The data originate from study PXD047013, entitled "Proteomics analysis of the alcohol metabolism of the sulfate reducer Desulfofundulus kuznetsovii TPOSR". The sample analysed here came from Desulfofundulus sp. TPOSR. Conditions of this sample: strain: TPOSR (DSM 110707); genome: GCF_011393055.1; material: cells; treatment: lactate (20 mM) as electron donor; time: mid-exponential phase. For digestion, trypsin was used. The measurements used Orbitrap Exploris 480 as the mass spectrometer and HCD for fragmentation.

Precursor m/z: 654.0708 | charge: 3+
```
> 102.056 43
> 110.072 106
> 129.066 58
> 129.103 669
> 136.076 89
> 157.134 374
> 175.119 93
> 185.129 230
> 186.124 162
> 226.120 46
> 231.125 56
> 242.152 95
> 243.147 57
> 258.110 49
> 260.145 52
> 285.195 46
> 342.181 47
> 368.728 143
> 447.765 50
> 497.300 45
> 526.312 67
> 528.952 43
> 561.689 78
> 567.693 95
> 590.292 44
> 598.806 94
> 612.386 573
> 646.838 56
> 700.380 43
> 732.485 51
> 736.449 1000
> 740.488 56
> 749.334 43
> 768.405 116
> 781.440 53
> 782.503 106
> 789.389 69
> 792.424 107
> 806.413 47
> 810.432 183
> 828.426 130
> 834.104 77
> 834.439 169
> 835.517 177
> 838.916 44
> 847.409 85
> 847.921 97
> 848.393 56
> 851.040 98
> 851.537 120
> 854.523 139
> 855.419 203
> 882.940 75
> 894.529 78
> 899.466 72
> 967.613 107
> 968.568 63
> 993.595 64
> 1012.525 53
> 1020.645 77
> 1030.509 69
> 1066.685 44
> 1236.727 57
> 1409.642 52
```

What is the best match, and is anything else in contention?
MKHTLAVLVLNKPGVLAR
Confidence in the match: 0.99

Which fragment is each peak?
| m/z | ion |
|---|---|
| 110.072 | immonium H |
| 175.119 | y1 |
| 260.145 | b2 |
| 447.765 | b8++ |
| 497.300 | b9++ |
| 567.693 | y16+++ |
| 612.386 | y6 |
| 740.488 | y7 |
| 781.440 | b7 |
| 782.503 | y15++ |
| 851.040 | y16++ |
| 851.537 | y16++ iso1 |
| 854.523 | y8 |
| 894.529 | b8 |
| 967.613 | y9 |
| 993.595 | b9 |
| 1066.685 | y10 |